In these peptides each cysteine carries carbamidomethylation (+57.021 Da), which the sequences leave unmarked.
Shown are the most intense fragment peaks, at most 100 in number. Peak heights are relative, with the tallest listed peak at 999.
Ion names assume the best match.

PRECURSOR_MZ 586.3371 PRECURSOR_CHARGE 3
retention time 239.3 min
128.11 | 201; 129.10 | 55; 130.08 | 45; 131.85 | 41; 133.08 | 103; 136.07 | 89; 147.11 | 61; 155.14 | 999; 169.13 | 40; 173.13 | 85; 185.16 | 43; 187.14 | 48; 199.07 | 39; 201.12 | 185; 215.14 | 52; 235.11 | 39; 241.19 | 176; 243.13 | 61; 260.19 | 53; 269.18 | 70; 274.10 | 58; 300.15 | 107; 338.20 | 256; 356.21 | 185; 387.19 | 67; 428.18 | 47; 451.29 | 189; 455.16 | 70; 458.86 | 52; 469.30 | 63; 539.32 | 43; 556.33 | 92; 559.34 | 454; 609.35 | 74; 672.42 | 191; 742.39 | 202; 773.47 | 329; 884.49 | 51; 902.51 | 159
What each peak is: y1+ = 147.11, y2+ = 260.19, y3++ = 187.14, y5+ = 559.34, y6+ = 672.42, y7+ = 773.47, y8+ = 902.51, b2+ = 269.18, b3+ = 356.21, b4+ = 469.30, b5+ = 556.33, b7+ = 742.39, y1-H2O+ = 129.10, y1-NH3+ = 130.08, y8-H2O+ = 884.49, b3-H2O+ = 338.20, b4-H2O+ = 451.29, b6-H2O+ = 609.35, a1+ = 128.11, a2+ = 241.19, int(LS-CO) = 173.13, int(LS) = 201.12, int(TI) = 215.14, int(IE) = 243.13, int(SAD) = 274.10, int(ADI) = 300.15, int(ISAD) = 387.19
Assignment: (+42.01)-ILSISADIETIGEILK (almost certain, 99%)
PTMs: acetylation on the N-terminus; Chemical formula: C79H137N17O27; Organism: Homo sapiens; Observed mass: 1755.989 Da; Stretches of unproven order: I1-L2, A6-D7, G12-E13

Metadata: The material is from Homo sapiens. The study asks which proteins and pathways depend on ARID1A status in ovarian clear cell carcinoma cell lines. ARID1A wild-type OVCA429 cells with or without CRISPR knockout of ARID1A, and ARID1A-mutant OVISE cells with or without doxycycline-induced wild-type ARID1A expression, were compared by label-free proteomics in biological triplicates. Recorded for this sample: material: cultured cells; medium: RPMI 1640 with 10% fetal calf serum. Digested with trypsin. Fragmentation was done with HCD.